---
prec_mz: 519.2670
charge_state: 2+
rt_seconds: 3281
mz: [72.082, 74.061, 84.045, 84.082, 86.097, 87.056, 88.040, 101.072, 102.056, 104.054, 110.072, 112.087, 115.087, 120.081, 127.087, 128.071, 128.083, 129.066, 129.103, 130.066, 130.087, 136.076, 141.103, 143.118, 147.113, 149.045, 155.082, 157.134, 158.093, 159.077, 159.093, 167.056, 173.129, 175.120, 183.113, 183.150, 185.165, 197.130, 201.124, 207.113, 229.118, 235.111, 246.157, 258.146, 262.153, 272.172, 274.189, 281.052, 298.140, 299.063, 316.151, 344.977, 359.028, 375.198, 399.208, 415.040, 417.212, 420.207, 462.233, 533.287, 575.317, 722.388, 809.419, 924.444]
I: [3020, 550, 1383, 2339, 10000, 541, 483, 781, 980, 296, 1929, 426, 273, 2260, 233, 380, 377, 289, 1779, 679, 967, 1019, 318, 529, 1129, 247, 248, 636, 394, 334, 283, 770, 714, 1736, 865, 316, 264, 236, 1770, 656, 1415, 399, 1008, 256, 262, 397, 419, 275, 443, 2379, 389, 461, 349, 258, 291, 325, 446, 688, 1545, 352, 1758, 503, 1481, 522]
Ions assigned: y1+ +R = 175.120, y2+ +A = 246.157, y3+ +E = 375.198, y4+ +S = 462.233, y5+ +L = 575.317, y6+ +F = 722.388, y7+ +S = 809.419, y8+ +D = 924.444, b2+ +LD = 229.118, b3+ +S = 316.151, y1-NH3+ = 158.093, b3-H2O+ = 298.140, a2+ = 201.124, int SF-CO = 207.113, int SF = 235.111, immonium E-H2O = 84.045, immonium L/I = 86.097, immonium D = 88.040, immonium E = 102.056, immonium R-NH3 = 112.087, immonium F = 120.081
Top hit: LDSFLSEAR, probability 0.99
Mods: none | Chemical formula: C45H72N12O16 | Theoretical neutral mass: 1036.5189 Da | Share of listed intensity explained: 50% | Cleavages seen: 8 of 8 | Source protein: Zinc finger protein 318 (ZNF318, Q5VUA4) | Location: 1867-1875 | Neutral mass: 1036.519 Da | Residues whose order the peaks leave open: none

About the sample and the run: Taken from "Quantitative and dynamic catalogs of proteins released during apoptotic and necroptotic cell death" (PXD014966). The sample analysed here came from Homo sapiens. Sample conditions: time: 7 h; method: label-free. Cleaved with trypsin. Fragmentation type: HCD.